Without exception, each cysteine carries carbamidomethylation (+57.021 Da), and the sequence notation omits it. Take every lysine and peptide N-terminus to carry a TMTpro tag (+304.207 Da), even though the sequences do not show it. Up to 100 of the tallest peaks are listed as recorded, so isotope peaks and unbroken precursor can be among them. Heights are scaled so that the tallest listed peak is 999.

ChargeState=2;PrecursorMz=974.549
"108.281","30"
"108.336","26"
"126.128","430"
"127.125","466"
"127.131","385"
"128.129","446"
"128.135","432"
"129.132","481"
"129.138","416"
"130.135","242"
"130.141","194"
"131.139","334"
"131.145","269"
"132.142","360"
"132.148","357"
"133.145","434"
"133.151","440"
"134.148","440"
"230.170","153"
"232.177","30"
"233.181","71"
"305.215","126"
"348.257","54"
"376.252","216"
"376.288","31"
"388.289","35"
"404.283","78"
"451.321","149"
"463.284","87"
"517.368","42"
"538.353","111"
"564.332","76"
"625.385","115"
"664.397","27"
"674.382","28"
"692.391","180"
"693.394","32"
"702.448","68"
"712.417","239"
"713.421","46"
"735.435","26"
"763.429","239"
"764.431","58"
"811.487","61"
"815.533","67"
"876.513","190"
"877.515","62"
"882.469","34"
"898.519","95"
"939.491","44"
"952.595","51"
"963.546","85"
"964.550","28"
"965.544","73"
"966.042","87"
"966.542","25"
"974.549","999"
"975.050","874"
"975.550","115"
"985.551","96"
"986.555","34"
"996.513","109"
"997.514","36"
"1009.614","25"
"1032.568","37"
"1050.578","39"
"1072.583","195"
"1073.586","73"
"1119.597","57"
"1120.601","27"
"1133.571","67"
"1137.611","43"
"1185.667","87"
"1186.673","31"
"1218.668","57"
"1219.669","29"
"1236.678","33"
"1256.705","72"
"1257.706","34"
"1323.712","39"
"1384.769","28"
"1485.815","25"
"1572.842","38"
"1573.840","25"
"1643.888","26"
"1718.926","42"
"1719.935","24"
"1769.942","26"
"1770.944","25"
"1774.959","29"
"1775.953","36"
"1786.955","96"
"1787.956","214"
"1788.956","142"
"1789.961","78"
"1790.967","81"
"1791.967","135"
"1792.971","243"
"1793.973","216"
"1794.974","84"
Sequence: ASTQALSSSVSSSK (confidence 0.99)
PTMs: only the fixed ones
Molecular formula: C69[13C]14H144N18[15N]4O30
Calculated monoisotopic mass: 1947.0770 Da
Share of listed intensity explained: 82%
Bond coverage: 13 of 13
Source protein: DNA damage-binding protein 1 (DDB1, Q16531)
Residues: 756-769
Protein's organism: Homo sapiens
Peptide ends: one end was not made by the enzyme
Interpreted peaks:
126.128: reporter
127.125: reporter
127.131: reporter
128.129: reporter
128.135: reporter
129.132: reporter
129.138: reporter
130.135: reporter
130.141: reporter
131.139: reporter
131.145: reporter
132.142: reporter
132.148: reporter
133.145: reporter
133.151: reporter
134.148: reporter
305.215: whole tag
348.257: a1+
376.252: b1+
451.321: y1+
463.284: b2+
538.353: y2+
564.332: b3+
625.385: y3+
664.397: a4+
674.382: b4-H2O+
692.391: b4+
693.394: b4+ iso1
712.417: y4+
713.421: y4+ iso1
735.435: a5+
763.429: b5+
764.431: b5+ iso1
811.487: y5+
876.513: b6+
877.515: b6+ iso1
898.519: y6+
963.546: b7+
964.550: b7+ iso1
965.544: p-H2O++
966.042: p-H2O++ iso1
966.542: p-H2O++ iso2
974.549: p++
975.050: p++ iso1
975.550: p++ iso2
985.551: y7+
986.555: y7+ iso1
1032.568: b8-H2O+
1050.578: b8+
1072.583: y8+
1073.586: y8+ iso1
1119.597: b9-H2O+
1120.601: b9-H2O+ iso1
1137.611: b9+
1185.667: y9+
1186.673: y9+ iso1
1218.668: b10-H2O+
1219.669: b10-H2O+ iso1
1236.678: b10+
1256.705: y10+
1257.706: y10+ iso1
1323.712: b11+
1384.769: y11+
1485.815: y12+
1572.842: y13+
1573.840: y13+ iso1

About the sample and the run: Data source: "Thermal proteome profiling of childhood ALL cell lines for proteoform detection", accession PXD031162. Species sampled: Homo sapiens. Experimental condition: material: cells; health: childhood B cell precursor acute lymphoblastic leukemia; extract: soluble protein after heat treatment; fraction: 57. Cleavage enzyme: trypsin. Tandem mass spectra were obtained on Q Exactive HF by means of HCD fragmentation.